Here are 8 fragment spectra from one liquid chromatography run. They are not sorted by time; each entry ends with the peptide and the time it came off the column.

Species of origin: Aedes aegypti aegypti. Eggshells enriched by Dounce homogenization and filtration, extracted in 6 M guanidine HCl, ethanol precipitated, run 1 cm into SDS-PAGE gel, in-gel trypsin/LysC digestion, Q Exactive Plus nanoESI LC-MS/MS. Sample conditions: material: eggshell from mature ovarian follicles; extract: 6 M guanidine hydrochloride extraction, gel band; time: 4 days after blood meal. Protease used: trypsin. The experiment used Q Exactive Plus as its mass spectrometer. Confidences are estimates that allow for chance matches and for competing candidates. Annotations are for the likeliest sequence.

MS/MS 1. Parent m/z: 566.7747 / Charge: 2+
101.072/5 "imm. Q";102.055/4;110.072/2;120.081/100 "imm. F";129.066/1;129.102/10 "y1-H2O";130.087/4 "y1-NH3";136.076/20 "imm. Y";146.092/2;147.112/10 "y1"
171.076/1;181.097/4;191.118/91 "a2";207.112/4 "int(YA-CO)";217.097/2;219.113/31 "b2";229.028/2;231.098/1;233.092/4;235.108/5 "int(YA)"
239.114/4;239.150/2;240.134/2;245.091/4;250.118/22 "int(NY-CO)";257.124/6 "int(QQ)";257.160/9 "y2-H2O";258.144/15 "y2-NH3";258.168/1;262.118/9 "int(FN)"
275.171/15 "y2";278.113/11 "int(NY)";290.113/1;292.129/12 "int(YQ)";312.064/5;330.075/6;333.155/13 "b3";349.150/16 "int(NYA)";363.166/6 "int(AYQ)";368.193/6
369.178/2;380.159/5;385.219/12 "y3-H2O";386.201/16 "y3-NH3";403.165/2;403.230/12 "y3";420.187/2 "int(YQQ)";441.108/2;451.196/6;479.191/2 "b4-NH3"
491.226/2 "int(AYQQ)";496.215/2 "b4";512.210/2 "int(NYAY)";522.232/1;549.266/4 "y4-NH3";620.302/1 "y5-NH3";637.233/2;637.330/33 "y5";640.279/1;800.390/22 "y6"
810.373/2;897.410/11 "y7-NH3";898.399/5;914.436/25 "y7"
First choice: AFNYAYQQK
Reliability: 99%
Retention time: 52.7 min

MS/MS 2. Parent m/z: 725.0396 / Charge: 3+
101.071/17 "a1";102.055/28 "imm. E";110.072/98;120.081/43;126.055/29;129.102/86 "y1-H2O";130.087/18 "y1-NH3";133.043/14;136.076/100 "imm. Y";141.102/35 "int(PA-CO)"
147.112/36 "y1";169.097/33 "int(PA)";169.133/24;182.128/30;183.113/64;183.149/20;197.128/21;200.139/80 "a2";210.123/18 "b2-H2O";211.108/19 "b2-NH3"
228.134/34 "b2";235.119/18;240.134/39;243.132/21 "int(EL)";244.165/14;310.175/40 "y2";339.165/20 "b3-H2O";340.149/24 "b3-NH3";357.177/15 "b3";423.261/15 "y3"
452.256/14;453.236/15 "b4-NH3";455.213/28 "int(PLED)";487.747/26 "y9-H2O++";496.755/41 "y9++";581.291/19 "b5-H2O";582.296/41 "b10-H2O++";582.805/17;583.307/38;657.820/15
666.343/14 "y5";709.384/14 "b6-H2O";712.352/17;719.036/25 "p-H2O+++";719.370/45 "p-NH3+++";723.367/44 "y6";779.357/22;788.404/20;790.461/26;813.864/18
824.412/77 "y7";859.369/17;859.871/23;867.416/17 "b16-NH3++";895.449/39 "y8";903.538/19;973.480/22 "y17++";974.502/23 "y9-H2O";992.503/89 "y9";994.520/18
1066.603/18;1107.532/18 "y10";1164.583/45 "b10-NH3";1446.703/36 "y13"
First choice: QVELEKPLEDPATGNEIYK
Reliability: 99%
Retention time: 94.6 min

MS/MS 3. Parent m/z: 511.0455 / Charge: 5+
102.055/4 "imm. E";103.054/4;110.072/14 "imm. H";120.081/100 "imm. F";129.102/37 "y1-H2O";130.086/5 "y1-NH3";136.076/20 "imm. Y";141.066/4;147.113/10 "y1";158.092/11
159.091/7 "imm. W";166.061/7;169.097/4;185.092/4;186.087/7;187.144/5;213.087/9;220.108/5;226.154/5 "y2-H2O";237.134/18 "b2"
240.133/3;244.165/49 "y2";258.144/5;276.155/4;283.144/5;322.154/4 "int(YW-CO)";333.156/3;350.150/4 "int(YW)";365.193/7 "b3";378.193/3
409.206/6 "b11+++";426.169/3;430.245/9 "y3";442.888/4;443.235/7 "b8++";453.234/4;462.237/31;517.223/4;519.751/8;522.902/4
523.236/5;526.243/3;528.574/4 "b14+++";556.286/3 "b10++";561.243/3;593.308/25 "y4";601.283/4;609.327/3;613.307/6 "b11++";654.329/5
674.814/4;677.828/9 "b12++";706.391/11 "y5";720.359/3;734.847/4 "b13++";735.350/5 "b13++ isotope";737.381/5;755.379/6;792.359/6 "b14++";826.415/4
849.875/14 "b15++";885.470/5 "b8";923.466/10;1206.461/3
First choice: VHQKPTGHPENENDDFIYWPK
Reliability: 99%
Retention time: 74.9 min

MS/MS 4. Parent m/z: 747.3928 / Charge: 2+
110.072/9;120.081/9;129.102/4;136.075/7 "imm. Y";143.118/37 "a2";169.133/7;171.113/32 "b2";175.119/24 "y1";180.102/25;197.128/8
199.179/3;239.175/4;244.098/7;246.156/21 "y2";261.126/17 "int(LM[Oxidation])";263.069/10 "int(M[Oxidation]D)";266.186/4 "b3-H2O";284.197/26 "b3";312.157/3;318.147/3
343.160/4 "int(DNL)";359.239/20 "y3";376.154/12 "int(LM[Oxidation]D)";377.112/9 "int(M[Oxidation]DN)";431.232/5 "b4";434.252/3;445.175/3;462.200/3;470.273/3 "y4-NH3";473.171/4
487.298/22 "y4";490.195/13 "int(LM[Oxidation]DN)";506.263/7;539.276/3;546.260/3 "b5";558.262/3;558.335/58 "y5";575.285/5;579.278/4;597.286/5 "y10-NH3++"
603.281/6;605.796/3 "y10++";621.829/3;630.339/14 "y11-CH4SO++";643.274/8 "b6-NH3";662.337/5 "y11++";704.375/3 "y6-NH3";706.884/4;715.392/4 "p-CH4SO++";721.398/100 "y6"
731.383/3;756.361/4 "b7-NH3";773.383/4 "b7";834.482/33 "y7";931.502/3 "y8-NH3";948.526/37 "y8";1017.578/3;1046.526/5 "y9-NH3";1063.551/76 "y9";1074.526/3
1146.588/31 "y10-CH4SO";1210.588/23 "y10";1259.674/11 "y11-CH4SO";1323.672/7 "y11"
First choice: GILM[Oxidation]DNLYAQLAR
Reliability: 99%
Retention time: 128.9 min

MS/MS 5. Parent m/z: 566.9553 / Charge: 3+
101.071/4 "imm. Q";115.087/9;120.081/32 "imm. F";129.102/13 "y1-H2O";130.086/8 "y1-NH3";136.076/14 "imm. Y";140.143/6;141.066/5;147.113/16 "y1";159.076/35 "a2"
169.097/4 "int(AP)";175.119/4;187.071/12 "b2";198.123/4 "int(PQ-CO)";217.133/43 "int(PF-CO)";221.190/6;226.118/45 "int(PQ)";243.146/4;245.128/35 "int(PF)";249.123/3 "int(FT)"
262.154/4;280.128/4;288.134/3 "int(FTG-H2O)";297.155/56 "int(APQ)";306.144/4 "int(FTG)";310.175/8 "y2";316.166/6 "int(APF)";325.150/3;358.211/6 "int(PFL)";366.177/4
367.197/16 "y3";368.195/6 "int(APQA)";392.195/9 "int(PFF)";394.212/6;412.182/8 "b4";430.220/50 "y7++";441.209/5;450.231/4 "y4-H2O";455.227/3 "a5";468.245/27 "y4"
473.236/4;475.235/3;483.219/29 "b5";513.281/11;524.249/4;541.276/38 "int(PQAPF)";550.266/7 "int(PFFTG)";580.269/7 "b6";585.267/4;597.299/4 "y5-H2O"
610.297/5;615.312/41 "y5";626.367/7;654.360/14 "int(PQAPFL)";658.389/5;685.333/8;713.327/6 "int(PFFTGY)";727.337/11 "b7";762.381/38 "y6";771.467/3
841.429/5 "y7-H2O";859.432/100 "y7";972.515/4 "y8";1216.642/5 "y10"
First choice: DAPQAPFLPFFTGYK
Reliability: 99%
Retention time: 142.7 min

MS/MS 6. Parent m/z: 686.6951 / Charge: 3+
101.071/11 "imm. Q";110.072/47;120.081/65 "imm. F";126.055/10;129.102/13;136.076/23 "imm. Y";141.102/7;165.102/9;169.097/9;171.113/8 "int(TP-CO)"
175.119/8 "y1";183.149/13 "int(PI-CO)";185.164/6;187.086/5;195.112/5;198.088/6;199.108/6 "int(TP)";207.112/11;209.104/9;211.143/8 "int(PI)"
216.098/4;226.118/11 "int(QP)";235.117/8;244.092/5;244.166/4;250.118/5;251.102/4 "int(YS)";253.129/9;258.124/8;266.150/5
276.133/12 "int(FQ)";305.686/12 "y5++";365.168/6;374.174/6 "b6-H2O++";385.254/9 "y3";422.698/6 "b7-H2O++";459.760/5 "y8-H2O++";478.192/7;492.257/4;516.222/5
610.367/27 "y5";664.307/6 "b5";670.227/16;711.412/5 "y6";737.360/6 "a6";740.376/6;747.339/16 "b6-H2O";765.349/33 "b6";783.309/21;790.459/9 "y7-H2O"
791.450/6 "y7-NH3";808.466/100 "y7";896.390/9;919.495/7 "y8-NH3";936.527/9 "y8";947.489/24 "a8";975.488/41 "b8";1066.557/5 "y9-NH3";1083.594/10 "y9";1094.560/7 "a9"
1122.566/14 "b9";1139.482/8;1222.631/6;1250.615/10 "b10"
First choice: REQYSTPIFQPTPQPLR
Reliability: 99%
Retention time: 95.6 min

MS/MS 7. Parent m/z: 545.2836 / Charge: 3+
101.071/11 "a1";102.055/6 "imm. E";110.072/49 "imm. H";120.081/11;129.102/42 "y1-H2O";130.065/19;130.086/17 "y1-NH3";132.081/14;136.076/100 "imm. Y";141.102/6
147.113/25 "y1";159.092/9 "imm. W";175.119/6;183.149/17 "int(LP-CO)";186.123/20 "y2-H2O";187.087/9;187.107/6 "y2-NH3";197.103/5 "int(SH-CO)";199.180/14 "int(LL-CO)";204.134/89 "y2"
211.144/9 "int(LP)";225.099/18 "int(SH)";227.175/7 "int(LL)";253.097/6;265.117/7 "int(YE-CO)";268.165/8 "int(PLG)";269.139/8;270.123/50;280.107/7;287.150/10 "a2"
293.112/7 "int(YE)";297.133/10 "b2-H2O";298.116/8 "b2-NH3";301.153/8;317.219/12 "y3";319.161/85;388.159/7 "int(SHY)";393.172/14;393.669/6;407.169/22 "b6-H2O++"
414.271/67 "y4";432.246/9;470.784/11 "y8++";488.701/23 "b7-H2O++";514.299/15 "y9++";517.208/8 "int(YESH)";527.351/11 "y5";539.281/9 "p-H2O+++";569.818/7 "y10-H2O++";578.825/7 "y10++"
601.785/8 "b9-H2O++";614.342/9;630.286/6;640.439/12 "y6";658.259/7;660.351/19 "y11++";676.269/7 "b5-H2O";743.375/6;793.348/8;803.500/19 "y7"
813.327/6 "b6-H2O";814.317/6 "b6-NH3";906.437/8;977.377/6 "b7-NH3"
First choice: QWYESHYLLPLGK
Reliability: 99%
Retention time: 117.7 min

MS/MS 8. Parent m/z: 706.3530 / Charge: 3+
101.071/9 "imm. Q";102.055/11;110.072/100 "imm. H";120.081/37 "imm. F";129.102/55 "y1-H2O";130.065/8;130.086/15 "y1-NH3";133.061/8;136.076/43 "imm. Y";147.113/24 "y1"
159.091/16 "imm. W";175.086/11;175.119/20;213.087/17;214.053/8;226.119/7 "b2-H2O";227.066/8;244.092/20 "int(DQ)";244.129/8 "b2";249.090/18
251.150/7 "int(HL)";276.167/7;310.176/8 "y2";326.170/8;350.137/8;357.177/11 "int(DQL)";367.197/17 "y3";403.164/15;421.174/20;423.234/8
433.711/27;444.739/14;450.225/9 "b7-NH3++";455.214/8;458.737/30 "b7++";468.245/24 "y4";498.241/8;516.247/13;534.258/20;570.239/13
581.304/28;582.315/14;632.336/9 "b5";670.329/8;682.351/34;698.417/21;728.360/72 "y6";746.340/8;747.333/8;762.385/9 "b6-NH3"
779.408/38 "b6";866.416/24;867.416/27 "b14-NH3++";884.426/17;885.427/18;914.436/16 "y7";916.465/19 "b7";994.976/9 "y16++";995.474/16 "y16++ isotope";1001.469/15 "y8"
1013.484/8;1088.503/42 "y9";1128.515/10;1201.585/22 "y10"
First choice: KDQLFFHLSSWPYTGYK
Reliability: 99%
Retention time: 129.8 min